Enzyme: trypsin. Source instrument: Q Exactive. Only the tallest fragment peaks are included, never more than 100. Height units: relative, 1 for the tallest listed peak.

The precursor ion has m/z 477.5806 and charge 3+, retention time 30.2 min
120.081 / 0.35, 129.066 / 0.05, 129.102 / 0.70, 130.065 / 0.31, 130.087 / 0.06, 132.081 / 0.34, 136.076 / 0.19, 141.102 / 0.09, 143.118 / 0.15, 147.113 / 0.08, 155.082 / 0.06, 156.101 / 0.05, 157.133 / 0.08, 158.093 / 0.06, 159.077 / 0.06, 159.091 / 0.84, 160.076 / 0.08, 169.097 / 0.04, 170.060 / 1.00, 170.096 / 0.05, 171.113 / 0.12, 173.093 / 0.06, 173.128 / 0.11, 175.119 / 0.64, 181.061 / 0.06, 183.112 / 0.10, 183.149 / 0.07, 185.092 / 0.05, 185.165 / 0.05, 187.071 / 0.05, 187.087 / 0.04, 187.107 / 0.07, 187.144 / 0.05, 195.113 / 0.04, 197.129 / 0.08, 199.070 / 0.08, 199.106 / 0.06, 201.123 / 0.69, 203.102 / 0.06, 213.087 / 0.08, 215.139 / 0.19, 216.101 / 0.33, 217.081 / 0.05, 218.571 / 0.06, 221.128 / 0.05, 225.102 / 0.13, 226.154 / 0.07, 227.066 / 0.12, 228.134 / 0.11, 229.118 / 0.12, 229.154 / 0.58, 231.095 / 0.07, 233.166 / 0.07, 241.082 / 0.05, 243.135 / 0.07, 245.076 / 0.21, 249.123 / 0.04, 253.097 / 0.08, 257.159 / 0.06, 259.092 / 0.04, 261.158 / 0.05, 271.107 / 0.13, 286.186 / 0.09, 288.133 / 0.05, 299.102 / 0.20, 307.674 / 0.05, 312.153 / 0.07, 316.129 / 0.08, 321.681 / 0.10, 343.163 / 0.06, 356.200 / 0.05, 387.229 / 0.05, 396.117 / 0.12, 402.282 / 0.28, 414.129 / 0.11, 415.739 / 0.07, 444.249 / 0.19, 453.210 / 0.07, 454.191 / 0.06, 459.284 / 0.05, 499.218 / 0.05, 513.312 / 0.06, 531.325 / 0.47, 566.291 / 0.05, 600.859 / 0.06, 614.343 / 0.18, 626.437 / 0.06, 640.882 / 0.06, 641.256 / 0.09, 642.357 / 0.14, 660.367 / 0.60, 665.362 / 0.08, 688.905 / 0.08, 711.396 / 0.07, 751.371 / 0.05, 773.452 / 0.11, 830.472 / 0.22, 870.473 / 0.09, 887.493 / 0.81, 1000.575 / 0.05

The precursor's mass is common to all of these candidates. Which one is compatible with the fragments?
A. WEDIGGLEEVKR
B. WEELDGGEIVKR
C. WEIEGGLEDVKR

A: WEDIGGLEEVKR.

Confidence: high, 99%
Peak assignments:
175.119,y1
402.282,y3
531.325,y4
660.367,y5
773.452,y6
387.229,y6²⁺
830.472,y7
415.739,y7²⁺
887.493,y8
444.249,y8²⁺
1000.575,y9
316.129,b2
158.093,y1-NH3
286.186,y2-NH3
513.312,y4-H2O
257.159,y4-H2O²⁺
642.357,y5-H2O
321.681,y5-H2O²⁺
870.473,y8-NH3
288.133,a2
228.134,internal-IGG
343.163,internal-DIGG
159.091,W immonium